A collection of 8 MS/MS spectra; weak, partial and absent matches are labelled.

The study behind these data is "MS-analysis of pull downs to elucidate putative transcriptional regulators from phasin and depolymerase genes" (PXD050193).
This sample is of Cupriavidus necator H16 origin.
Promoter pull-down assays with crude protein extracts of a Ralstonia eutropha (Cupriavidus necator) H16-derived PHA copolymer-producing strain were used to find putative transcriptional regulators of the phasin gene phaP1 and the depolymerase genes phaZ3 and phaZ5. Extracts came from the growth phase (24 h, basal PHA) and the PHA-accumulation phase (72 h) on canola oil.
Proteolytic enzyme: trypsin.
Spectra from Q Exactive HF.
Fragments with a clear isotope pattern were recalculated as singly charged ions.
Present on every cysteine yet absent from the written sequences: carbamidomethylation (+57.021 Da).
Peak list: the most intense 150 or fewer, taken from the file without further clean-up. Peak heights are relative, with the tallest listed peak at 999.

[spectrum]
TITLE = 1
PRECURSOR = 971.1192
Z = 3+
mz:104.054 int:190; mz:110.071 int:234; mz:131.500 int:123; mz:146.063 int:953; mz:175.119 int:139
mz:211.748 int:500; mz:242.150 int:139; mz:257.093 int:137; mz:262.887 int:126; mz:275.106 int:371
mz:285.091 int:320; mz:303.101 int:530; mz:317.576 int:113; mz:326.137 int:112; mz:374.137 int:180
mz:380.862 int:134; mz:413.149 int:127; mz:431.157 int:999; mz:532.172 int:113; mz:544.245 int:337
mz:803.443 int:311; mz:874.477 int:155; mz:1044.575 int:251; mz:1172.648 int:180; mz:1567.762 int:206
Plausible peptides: no confident match
Precursor neutral mass: 2910.336 Da

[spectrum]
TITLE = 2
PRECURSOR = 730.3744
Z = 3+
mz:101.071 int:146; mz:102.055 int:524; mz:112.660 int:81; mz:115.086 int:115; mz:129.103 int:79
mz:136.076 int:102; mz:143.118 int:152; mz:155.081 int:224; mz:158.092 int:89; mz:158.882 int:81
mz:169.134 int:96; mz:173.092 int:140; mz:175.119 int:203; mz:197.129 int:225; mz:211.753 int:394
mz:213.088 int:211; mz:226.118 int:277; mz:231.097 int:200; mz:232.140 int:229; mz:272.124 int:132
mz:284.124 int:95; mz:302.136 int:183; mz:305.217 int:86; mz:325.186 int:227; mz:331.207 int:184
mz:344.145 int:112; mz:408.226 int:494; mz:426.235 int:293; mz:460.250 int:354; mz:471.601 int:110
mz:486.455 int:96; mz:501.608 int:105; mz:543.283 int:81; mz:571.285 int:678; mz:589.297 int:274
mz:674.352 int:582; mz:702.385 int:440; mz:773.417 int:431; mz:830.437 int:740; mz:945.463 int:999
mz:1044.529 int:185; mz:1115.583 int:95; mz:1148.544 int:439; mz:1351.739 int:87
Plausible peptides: no confident match
Precursor neutral mass: 2188.101 Da

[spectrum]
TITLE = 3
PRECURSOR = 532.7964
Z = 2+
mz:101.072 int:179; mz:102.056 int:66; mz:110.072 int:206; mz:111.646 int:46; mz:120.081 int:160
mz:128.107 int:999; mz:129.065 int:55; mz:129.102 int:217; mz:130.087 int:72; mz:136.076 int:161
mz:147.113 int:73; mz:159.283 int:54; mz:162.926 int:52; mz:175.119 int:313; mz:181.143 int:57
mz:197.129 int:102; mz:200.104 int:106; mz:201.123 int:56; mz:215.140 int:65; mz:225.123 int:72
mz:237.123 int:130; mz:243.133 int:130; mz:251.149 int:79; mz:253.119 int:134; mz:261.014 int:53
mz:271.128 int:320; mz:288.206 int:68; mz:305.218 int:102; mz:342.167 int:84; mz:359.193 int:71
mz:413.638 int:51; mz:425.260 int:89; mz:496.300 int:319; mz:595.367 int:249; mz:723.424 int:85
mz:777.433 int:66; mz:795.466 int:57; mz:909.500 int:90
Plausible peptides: unassigned
Precursor neutral mass: 1063.578 Da

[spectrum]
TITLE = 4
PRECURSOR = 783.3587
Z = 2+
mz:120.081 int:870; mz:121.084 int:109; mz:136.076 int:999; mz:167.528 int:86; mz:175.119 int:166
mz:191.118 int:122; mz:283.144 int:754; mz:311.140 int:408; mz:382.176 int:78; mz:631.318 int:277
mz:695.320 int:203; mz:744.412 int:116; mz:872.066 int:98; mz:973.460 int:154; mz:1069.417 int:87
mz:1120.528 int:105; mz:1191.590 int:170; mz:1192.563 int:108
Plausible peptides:
#1 YFAFDNLPEFM[Oxidation]R (prob. 70%)
#2 something else (prob. 30%)
Precursor neutral mass: 1564.703 Da
Marked peaks: 120.081 Imm-F, 121.084 Imm-F M+1, 136.076 Imm-Y, 175.119 y1, 283.144 a2, 311.140 b2, 382.176 b3, 631.318 y5-CH4SO, 695.320 y5

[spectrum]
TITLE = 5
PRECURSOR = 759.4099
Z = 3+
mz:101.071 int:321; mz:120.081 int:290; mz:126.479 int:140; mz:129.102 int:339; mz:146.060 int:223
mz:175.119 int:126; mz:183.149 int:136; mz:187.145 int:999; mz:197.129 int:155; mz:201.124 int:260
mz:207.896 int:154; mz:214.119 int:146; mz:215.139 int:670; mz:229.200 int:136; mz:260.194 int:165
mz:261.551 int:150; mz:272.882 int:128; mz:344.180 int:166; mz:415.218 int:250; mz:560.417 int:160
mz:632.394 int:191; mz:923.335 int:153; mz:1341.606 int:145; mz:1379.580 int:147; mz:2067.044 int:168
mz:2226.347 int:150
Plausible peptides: unknown
Precursor neutral mass: 2275.208 Da

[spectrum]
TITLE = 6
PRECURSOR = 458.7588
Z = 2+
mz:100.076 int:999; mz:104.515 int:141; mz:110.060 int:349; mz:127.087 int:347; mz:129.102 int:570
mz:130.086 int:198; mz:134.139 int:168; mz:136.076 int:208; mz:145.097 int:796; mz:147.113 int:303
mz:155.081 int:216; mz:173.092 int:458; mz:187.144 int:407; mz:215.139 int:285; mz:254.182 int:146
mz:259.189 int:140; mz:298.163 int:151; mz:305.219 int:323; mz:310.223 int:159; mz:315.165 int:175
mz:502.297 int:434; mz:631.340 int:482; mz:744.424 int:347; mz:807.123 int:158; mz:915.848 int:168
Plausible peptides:
#1 ATLEGLNAK (prob. 95%)
Backbone bonds with an ion: 4 of 8 | Organism: Cupriavidus necator | Precursor neutral mass: 915.503 Da
Marked peaks: 129.102 y1-H2O, 130.086 y1-NH3, 145.097 a2, 147.113 y1, 155.081 b2-H2O, 173.092 b2, 187.144 int. TL-CO, 215.139 int. TL, 315.165 y3-NH3, 502.297 y5, 631.340 y6, 744.424 y7

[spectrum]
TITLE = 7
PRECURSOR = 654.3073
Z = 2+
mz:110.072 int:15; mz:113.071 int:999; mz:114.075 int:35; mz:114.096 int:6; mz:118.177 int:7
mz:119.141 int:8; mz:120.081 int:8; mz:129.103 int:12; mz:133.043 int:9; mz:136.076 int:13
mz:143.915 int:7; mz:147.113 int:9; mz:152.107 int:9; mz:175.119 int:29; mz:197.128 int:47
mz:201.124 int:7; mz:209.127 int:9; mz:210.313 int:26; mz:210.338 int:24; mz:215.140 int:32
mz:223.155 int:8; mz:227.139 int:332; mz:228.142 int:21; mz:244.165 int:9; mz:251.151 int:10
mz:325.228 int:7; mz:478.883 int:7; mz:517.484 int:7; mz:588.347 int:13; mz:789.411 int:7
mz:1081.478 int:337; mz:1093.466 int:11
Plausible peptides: not identified
Precursor neutral mass: 1306.600 Da

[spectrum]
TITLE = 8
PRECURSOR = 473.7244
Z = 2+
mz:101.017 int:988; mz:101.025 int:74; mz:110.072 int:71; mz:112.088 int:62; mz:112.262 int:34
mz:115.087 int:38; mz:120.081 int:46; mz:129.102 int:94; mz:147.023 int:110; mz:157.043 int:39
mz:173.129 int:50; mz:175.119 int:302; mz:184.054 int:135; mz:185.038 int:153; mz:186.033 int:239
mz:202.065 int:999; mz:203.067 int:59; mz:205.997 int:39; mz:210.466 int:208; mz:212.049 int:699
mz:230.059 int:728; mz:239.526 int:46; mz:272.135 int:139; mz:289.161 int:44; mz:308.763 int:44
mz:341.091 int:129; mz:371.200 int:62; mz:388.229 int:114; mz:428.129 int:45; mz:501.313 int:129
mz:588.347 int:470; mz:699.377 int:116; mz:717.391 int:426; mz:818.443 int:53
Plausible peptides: no confident match
Precursor neutral mass: 945.434 Da